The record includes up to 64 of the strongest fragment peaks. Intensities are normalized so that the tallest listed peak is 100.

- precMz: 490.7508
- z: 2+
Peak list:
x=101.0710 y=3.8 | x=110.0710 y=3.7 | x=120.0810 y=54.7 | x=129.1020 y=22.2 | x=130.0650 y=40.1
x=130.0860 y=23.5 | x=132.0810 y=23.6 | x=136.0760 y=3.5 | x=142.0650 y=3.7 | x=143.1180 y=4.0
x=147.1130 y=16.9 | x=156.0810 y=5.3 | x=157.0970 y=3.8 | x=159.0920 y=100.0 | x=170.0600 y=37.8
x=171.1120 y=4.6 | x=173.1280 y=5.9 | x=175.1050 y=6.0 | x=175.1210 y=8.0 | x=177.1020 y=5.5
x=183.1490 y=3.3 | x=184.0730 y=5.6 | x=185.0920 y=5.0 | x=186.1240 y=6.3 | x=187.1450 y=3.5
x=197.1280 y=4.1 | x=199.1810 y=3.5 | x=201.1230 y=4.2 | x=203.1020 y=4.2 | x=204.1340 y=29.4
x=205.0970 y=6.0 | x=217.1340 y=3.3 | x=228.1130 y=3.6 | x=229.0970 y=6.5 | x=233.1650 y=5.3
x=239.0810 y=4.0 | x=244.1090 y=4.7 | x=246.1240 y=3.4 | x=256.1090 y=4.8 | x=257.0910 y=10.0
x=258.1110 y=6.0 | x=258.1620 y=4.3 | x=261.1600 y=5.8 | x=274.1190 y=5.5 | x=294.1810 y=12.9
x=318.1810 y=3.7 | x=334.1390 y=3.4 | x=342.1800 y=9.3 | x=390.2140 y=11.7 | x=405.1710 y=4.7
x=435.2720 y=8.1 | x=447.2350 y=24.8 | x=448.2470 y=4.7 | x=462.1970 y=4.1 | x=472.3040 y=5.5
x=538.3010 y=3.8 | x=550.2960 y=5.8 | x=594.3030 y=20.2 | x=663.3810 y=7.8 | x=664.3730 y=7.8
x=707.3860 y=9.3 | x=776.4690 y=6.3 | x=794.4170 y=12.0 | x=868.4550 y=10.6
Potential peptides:
1. WSLFGWGK (confidence 99%)
Monoisotopic mass: 979.4916 Da; Precursor mass error: -4.6 ppm; Source protein: Large ribosomal subunit protein uL22m (mrpl22, Q7S5N0); Location: 43-50; Organism: Neurospora crassa; Precursor neutral mass: 979.487 Da
Peak assignments: 120.0810 (immonium F) | 129.1020 (y_1-H2O) | 130.0860 (y_1-NH3) | 147.1130 (y_1) | 159.0920 (immonium W) | 173.1280 (int. SL-CO) | 177.1020 (int. FG-CO) | 186.1240 (y_2-H2O) | 201.1230 (int. SL) | 204.1340 (y_2) | 205.0970 (int. FG) | 233.1650 (int. LF-CO) | 244.1090 (int. GW) | 246.1240 (a_2) | 256.1090 (b_2-H2O) | 261.1600 (int. LF) | 274.1190 (b_2) | 318.1810 (int. LFG) | 390.2140 (y_3) | 447.2350 (y_4) | 594.3030 (y_5) | 707.3860 (y_6) | 794.4170 (y_7)

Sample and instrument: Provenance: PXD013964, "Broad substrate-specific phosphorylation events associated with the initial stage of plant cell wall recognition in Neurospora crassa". Sample origin: Neurospora crassa. Sample details: strain: FGSC 2489; genotype: wild type; medium: Vogel's salts, pre-grown on 2% sucrose; treatment: glucomannodextrins; dose: 2 mM; time: 2 minute. Digestion enzyme: trypsin. The instrument was Q Exactive.